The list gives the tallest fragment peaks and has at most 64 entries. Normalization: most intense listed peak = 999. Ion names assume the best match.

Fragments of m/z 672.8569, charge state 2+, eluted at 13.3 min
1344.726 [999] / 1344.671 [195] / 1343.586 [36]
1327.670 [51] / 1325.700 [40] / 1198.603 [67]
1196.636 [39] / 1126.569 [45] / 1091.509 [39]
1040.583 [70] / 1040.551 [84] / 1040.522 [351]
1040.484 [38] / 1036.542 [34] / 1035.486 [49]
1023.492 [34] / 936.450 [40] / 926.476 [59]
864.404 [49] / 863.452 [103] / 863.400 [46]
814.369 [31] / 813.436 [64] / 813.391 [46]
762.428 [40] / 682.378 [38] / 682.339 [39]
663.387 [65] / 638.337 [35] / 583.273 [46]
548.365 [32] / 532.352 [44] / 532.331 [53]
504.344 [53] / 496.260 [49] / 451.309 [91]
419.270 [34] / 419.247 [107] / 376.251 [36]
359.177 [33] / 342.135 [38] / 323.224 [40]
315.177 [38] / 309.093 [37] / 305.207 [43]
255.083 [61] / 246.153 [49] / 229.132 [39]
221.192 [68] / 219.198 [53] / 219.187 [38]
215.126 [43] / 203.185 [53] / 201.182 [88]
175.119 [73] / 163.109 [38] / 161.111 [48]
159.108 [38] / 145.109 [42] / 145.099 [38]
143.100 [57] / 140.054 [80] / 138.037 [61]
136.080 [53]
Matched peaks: 175.119 y1 | 246.153 y2 | 496.260 y4 | 583.273 y5 | 682.339 y6 | 813.391 y7 | 926.476 y8 | 532.331 b2 | 663.387 b3 | 229.132 y2-17 | 504.344 a2 | 1344.726 prec
Proposed sequence: (+304.21)-NIMVSSYAR, probability 0.90
Precursor error: -13.5 ppm
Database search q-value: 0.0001
Order not shown by the fragments: S6-Y7

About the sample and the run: Taxon: Arachis hypogaea. The sample: run type: fraction series; material: shell; extract: high-pH reversed-phase peptide fraction; itraq channels: mixed treatment conditions. Digest: trypsin. Run on TripleTOF 5600.